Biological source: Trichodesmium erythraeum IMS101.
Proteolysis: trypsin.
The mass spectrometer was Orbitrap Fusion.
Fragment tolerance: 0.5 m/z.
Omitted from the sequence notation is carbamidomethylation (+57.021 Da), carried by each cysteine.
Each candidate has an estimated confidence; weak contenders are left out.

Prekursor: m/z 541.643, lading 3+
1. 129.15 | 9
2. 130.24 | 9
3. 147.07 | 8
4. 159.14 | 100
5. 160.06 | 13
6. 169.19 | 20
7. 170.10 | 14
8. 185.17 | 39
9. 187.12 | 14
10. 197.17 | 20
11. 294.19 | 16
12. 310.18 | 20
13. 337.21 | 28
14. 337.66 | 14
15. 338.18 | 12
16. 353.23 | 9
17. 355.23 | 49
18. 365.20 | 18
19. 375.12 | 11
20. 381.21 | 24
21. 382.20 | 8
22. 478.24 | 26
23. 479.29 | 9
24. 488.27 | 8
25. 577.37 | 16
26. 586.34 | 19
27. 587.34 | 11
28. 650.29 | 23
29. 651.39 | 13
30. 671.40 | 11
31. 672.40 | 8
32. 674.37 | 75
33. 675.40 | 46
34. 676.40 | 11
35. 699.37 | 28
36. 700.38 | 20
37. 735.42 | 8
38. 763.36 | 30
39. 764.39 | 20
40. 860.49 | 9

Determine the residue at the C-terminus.
Lysine [K].

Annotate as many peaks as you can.
147.07 y_1, 159.14 imm. W, 294.19 y_2, 337.66 y_6^2, 365.20 y_3, 478.24 y_4, 479.29 y_4+i, 577.37 y_5, 650.29 b_6, 651.39 b_6+i, 674.37 y_6, 763.36 b_7, 860.49 y_7

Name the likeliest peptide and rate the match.
KM[+15.9949]LGGFLWPVLAFK (confidence 99%)

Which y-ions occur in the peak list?
y1, y2, y3, y4, y5, y6 and y7.